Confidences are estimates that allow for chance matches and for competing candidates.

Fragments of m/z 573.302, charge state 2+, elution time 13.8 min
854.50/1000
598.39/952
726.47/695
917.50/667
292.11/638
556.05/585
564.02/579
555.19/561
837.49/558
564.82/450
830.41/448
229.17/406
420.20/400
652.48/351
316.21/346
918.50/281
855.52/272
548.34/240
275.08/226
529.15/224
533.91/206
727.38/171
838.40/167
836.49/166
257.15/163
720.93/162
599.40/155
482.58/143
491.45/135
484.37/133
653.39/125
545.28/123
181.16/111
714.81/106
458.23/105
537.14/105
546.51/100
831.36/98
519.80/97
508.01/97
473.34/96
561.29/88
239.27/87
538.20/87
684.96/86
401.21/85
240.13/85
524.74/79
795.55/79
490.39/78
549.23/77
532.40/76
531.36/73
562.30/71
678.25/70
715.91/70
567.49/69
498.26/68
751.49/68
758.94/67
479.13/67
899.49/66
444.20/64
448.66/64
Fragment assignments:
316.21  y3 +APE
444.20  y4 +K
598.39  y6 +PG
726.47  y7 +K
854.50  y8 +Q
292.11  b2 +YQ
420.20  b3 +Q
548.34  b4 +K
830.41  b7 +PGK
836.49  y8-H2O
275.08  b2-NH3
531.36  b4-NH3
564.02  precursor-H2O++
549.23  b4 isotope
599.40  y6 isotope
727.38  y7 isotope
831.36  b7 isotope
855.52  y8 isotope
Proposed peptide: YQQKPGKAPE
How sure: 99%
Modified residues: none; Monoisotopic mass: 1144.5877 Da; Explained intensity: 46%; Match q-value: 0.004; Protein match: Immunoglobulin kappa variable 1D-8 (IGKV1D-8, A0A087WSZ0); Position in protein: 58-67; Specificity: one end was not made by the enzyme

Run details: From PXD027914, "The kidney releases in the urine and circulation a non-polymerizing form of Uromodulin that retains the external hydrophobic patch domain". The sample comes from Homo sapiens. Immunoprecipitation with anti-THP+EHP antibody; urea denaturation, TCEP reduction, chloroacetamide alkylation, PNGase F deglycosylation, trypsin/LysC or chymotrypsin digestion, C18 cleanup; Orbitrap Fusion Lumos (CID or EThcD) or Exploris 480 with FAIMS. The sample: method: Orbitrap Fusion Lumos, chymotrypsin digest, CID. The protein sample was treated with chymotrypsin for digestion. Fragmented using CID. Fragments were measured at unit resolution, so match them within 0.5 m/z.